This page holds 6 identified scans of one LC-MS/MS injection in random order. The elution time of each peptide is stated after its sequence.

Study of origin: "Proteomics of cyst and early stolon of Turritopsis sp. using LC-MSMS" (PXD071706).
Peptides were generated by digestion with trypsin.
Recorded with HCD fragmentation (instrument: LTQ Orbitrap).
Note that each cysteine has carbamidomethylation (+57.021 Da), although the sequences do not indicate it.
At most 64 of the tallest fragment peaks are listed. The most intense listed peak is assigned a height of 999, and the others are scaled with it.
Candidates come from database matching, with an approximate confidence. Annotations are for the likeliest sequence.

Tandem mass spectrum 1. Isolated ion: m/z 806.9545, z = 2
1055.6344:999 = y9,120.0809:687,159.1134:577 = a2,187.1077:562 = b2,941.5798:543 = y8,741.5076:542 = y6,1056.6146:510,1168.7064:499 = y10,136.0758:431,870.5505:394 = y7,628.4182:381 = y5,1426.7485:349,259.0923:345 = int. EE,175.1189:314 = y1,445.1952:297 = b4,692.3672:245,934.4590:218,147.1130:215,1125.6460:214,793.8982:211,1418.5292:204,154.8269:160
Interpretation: SVEELNAELLNLLR [99%]
tR = 66.9 min

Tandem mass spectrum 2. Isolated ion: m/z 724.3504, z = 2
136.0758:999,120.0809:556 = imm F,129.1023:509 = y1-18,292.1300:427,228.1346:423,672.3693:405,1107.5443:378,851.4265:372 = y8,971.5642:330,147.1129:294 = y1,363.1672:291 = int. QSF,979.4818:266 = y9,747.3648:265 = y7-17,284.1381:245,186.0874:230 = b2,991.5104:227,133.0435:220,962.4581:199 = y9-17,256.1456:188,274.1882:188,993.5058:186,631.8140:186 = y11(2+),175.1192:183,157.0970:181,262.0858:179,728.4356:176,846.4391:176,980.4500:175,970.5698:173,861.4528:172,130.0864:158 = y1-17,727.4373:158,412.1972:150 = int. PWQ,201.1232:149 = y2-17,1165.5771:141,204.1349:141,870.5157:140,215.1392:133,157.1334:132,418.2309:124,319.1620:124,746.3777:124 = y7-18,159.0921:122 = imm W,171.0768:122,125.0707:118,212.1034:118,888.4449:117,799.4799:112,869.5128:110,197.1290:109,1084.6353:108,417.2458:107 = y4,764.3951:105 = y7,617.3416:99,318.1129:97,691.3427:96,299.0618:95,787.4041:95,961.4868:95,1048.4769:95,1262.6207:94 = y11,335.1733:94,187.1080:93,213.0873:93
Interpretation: ANPWQSFAEAQAK [99%]
tR = 43.6 min

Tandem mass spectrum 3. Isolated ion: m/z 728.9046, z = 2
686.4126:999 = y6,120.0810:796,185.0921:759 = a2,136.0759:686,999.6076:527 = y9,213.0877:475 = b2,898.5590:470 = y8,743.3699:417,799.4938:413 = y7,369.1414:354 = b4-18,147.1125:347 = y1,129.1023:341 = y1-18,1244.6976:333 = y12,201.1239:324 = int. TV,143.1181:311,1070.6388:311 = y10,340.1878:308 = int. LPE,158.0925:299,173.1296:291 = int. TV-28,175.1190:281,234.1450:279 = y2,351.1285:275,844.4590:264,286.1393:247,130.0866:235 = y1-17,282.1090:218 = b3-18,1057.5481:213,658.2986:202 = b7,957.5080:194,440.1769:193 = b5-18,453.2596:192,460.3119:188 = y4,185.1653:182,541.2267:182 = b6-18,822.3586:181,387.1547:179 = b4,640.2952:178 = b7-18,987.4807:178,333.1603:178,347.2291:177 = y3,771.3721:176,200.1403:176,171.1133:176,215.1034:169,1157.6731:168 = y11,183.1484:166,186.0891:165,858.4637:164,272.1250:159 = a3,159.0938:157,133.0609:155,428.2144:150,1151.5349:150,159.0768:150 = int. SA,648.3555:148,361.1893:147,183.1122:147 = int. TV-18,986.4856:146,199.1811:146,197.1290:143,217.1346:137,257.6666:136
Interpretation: DPSSATVLPEIISK [99%]
tR = 48.9 min

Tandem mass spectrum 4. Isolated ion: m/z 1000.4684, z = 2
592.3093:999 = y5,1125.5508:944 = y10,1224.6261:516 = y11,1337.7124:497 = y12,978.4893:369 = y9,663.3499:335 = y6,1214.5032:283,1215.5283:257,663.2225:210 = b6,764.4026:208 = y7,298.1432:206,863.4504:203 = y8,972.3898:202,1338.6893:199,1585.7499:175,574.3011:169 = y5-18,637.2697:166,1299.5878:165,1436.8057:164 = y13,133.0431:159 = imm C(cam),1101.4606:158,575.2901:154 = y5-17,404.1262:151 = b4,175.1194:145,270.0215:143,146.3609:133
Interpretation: GADCCVLVFDVTAPNSFK [99%]
tR = 56.0 min

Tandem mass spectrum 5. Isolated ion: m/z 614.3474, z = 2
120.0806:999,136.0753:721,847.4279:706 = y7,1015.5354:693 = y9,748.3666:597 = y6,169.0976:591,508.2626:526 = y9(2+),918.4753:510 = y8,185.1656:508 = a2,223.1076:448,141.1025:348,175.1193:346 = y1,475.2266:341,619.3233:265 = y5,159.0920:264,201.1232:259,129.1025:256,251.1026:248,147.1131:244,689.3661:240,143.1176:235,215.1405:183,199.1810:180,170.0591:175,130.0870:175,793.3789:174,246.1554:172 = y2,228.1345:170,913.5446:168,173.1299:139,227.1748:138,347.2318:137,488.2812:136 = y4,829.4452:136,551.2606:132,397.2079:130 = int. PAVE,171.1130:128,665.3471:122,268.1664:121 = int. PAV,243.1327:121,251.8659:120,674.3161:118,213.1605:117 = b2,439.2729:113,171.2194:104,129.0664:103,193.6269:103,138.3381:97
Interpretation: VLPAVEMLEAR [99%]
tR = 50.4 min

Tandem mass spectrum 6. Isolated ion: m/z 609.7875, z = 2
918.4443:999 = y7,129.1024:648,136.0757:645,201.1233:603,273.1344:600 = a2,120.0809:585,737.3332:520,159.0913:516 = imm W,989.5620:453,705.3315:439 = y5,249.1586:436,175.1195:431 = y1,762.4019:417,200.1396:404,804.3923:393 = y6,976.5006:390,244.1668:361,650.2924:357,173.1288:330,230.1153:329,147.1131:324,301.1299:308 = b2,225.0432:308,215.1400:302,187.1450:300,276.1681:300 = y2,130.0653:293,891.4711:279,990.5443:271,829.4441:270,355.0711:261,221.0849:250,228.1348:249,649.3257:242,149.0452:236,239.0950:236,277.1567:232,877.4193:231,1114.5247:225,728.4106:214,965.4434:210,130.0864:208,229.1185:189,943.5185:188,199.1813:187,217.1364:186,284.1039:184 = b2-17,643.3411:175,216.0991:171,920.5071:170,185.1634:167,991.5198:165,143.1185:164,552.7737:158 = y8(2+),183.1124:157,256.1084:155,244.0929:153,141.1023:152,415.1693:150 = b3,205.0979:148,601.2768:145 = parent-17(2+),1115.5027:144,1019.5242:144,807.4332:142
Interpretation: NWNVNWETR [99%]
tR = 40.2 min